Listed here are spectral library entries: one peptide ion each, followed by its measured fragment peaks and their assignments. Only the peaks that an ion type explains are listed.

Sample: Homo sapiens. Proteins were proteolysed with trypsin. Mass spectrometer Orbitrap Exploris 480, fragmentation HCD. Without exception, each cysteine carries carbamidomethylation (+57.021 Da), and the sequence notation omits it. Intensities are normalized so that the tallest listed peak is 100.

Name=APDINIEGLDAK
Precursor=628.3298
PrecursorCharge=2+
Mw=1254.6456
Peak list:
[129.102,50] y1-H2O; [130.086,23] y1-NH3; [141.102,34] a2;
[147.113,31] y1; [169.097,37] b2; [201.123,27] y2-NH3;
[218.150,68] y2; [284.124,62] b3; [326.171,21] internal-PDI;
[503.282,22] y5; [535.770,14] y10-NH3++; [592.811,87] y11++;
[632.326,33] y6; [745.409,28] y7; [859.452,100] y8;
[972.536,29] y9; [1038.513,22] b10; [1087.562,64] y10
END
Confidence in the match: firm

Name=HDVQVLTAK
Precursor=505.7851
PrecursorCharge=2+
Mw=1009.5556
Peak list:
[129.102,42] y1-H2O; [130.086,27] y1-NH3; [147.113,59] y1;
[218.150,58] y2; [253.093,100] b2; [319.198,31] y3;
[343.161,15] internal-DVQ; [352.161,18] b3; [397.213,24] b7++;
[432.281,20] y4; [442.231,12] internal-DVQV; [480.219,30] b4;
[496.780,31] precursor-H2O++; [551.291,12] a5; [579.289,66] b5;
[659.407,15] y6; [692.372,40] b6; [758.477,67] y7;
[775.408,21] b7-H2O; [793.421,21] b7; [846.446,19] b8-H2O;
[873.502,69] y8
END
Confidence in the match: firm